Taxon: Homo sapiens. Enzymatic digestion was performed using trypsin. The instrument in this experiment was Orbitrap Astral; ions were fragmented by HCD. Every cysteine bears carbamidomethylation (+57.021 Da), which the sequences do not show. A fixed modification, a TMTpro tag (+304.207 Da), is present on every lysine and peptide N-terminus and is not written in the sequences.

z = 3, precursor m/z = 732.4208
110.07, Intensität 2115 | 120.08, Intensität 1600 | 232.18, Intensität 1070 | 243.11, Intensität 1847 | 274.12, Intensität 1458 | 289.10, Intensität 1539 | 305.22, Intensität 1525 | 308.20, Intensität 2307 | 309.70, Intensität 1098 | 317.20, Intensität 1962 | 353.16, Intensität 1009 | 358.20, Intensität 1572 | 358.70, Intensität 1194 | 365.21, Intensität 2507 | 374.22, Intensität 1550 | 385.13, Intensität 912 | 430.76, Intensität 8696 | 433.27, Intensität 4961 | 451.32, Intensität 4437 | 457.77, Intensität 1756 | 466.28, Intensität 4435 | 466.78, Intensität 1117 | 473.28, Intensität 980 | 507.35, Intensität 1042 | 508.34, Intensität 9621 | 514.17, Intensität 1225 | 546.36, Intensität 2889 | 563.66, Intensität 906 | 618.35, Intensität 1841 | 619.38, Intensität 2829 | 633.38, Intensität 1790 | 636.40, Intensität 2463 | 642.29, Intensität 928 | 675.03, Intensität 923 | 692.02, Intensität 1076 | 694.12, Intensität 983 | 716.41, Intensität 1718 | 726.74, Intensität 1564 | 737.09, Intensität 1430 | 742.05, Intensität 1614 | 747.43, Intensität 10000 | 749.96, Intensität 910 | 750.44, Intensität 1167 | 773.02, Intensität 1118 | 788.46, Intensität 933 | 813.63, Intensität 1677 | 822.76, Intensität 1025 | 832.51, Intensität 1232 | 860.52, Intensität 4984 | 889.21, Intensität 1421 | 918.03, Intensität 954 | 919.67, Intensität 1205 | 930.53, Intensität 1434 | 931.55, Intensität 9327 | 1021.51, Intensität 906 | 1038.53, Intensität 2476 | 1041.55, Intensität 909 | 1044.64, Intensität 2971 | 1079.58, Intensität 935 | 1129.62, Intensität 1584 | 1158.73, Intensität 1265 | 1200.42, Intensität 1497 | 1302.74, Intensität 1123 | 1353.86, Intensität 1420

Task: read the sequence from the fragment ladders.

The precursor sits at m/z 732.4208 with charge 3+, so the neutral mass is 2194.241 Da.

y series, reading in from the C-terminus, initial value water plus a proton (19.018):
y1 451.32: +432.30 = K(+304.21)
y2 508.34: +57.02 = G
y3 636.40: +128.06 = Q
y4 750.44: +114.04 = N
y6 1038.53: +288.09 = a gap consistent with C(+57.02) + Q
Step from the last y ion to MH+: 1156.72 = an unassigned stretch

b ladder, starting at 1.007 for a proton, read from the N-terminus:
b1 433.27: +432.26 = Q with the terminal +304.21
b2 546.36: +113.09 = L/I
b3 633.38: +87.02 = S
b4 747.43: +114.05 = N
b5 860.52: +113.09 = L/I
b6 931.55: +71.03 = A
b7 1044.64: +113.09 = L/I

b 1044.64 plus y 1038.53 differs from the neutral mass plus two protons by 113.09 = L/I

From these steps alone: QLSNLALL[gap 288.09]NQGK. I and L are not distinguished.

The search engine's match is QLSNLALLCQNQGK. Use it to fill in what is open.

Gap 288.09 -> C[Carbamidomethyl]Q (288.089)
Total: 2194.239 Da calculated, 2194.241 Da from the precursor.

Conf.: 0.99
Fragment assignments: 747.43 = b4; 508.34 = y2; 931.55 = b6; 860.52 = b5; 433.27 = b1; 451.32 = y1; 1044.64 = b7; 546.36 = b2; 619.38 = y3-17; 1038.53 = y6; 636.40 = y3; 243.11 = internal QN; 633.38 = b3; 716.41 = y10-17^2+; 726.74 = parent-17^3+; 289.10 = internal CQ; 305.22 = cleaved tag; 274.12 = internal LC; 832.51 = a5; 750.44 = y4; 1021.51 = y6-17